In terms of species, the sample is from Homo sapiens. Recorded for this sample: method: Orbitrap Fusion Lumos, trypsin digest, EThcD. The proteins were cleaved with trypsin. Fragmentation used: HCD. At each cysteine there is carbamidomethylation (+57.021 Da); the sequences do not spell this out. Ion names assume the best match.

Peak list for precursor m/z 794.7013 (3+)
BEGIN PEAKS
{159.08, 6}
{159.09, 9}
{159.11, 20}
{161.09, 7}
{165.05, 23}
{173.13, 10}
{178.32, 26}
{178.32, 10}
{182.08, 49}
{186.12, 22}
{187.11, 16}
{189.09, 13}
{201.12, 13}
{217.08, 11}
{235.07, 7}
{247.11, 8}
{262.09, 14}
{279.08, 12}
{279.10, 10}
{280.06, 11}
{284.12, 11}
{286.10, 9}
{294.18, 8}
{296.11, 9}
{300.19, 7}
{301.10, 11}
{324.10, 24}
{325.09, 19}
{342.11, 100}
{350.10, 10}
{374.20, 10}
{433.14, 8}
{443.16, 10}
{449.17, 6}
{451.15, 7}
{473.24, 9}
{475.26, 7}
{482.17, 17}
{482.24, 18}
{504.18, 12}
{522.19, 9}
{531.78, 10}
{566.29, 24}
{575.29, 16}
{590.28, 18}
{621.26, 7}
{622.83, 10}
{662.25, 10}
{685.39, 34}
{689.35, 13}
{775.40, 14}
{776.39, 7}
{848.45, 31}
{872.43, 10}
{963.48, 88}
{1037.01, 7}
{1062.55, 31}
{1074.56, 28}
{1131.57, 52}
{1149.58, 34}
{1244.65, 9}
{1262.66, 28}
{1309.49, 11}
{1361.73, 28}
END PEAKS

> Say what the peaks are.
y1+ +Y 182.08, y2+ +C 342.11, y3+ +T 443.16, b2+ +ST 189.09, b4+ +GK 374.20, b7+ +PTL 685.39, b8+ +Y 848.45, b9+ +N[Deamidated] 963.48, b9++ 482.24, b10+ +V 1062.55, b10++ 531.78, b11+ +S 1149.58, b11++ 575.29, b12+ +L 1262.66, b13+ +V 1361.73, y2-H2O+ 324.10, y4-H2O+ 482.17, b9-H2O++ 473.24, b11-H2O+ 1131.57, b11-H2O++ 566.29, b12-H2O+ 1244.65, b12-H2O++ 622.83, a2+ 161.09, TG internal 159.08, VS-CO internal 159.11, SL-CO internal 173.13, GK internal 186.12, VS internal 187.11, SL internal 201.12, DT internal 217.08, M[Oxidation]S internal 235.07, VM[Oxidation] internal 247.11, TC internal 262.09, YN[Deamidated] internal 279.10, VSL internal 300.19, M[Oxidation]SD internal 350.10, VM[Oxidation]SD internal 449.17, M[Oxidation]SDT internal 451.15, PTLY internal 475.26, PTLYN[Deamidated] internal 590.28, PTLYN[Deamidated]V internal 689.35

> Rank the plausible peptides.
STGKPTLYN[Deamidated]VSLVM[Oxidation]SDTAGTCY (prob. 99%)

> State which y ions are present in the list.
y1, y2 and y3.

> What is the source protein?
Immunoglobulin mu heavy chain (P0DOX6), residues 555 to 576.